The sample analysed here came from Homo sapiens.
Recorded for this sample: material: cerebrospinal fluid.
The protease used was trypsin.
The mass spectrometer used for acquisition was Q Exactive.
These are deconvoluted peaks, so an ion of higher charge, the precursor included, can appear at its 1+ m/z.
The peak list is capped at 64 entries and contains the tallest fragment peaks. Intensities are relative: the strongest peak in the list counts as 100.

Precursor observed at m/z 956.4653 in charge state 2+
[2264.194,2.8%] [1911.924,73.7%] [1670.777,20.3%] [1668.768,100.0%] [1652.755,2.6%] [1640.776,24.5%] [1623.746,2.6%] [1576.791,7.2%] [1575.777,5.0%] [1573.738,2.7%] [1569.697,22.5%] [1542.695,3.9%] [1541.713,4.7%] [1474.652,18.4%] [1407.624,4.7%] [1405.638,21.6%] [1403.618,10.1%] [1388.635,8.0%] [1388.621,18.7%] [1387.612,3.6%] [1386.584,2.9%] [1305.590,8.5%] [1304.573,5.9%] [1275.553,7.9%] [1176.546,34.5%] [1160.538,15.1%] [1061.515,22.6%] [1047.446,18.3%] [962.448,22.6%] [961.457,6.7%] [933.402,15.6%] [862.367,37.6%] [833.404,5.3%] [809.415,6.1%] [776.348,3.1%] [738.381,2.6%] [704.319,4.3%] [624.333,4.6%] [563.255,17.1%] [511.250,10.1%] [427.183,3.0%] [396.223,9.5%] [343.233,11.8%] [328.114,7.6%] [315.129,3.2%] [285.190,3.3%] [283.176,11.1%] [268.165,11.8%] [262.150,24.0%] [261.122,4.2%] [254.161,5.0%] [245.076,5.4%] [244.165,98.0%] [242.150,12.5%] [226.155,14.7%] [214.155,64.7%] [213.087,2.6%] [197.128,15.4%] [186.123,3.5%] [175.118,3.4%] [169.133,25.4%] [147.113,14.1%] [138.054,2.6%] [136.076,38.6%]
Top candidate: (cam)-AIPVAQDLNAPSDWDSR (prob. 65%) / another sequence or form (prob. 35%)
Neutral mass: 1910.916 Da
Fragment assignments:
- 1911.92: p
- 214.16: a2
- 862.37: y7
- 262.15: y2
- 1670.78: y15
- 1474.65: y13
- 1047.45: y9
- 563.26: y4
- 933.40: y8
- 1160.54: y10
- 242.15: b2
- 268.17: int PVA
- 1403.62: y12
- 511.25: int PVAQD
- 396.22: int PVAQ
- 1275.55: y11
- 624.33: int PVAQDL
- 175.12: y1
- 315.13: int AQD
- 1386.58: y12-17
- 1652.76: y15-18